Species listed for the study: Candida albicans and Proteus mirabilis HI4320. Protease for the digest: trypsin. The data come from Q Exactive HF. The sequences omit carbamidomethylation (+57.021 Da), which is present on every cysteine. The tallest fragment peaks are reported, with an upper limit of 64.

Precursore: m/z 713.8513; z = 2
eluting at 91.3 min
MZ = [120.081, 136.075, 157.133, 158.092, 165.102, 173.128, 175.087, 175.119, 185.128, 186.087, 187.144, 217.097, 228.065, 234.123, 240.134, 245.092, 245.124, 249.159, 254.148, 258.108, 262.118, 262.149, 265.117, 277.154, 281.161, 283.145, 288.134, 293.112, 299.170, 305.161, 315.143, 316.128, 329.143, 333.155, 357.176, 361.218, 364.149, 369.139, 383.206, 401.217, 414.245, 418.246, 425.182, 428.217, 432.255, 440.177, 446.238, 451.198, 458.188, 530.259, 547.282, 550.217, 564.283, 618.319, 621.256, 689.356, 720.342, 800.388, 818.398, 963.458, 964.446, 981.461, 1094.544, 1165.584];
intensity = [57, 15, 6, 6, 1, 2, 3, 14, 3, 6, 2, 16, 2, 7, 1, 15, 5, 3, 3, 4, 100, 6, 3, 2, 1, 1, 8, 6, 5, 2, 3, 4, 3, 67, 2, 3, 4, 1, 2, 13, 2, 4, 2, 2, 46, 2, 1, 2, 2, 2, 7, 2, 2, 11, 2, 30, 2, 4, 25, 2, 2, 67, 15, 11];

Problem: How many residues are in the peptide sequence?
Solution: 13 residues long.

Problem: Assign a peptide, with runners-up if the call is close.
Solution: FNAIYEAADAVSR
Assignment confidence: 0.99

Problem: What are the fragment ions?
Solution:
| m/z | ion |
|---|---|
| 120.081 | imm. F |
| 136.075 | imm. Y |
| 157.133 | int(AI-CO) |
| 158.092 | y(1)-NH3 |
| 175.119 | y(1) |
| 185.128 | int(AI) |
| 186.087 | int(NA) |
| 234.123 | a(2) |
| 245.092 | b(2)-NH3 |
| 245.124 | y(2)-NH3 |
| 249.159 | int(IY-CO) |
| 258.108 | int(AAD) |
| 262.118 | b(2) |
| 262.149 | y(2) |
| 265.117 | int(YE-CO) |
| 277.154 | int(IY) |
| 293.112 | int(YE) |
| 299.170 | int(NAI) |
| 305.161 | a(3) |
| 315.143 | b(3)-H2O |
| 316.128 | b(3)-NH3 |
| 329.143 | int(AADA) |
| 333.155 | b(3) |
| 357.176 | int(ADAV) |
| 361.218 | y(3) |
| 364.149 | int(YEA) |
| 414.245 | y(4)-H2O |
| 418.246 | a(4) |
| 432.255 | y(4) |
| 446.238 | b(4) |
| 530.259 | y(5)-NH3 |
| 547.282 | y(5) |
| 618.319 | y(6) |
| 689.356 | y(7) |
| 800.388 | y(8)-H2O |
| 818.398 | y(8) |
| 963.458 | y(9)-H2O |
| 981.461 | y(9) |
| 1094.544 | y(10) |
| 1165.584 | y(11) |

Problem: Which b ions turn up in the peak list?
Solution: b2, b3 and b4.

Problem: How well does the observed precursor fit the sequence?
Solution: Calculation gives m/z 713.8517, hence an error of -0.6 ppm.

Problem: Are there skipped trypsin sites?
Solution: The peptide contains none.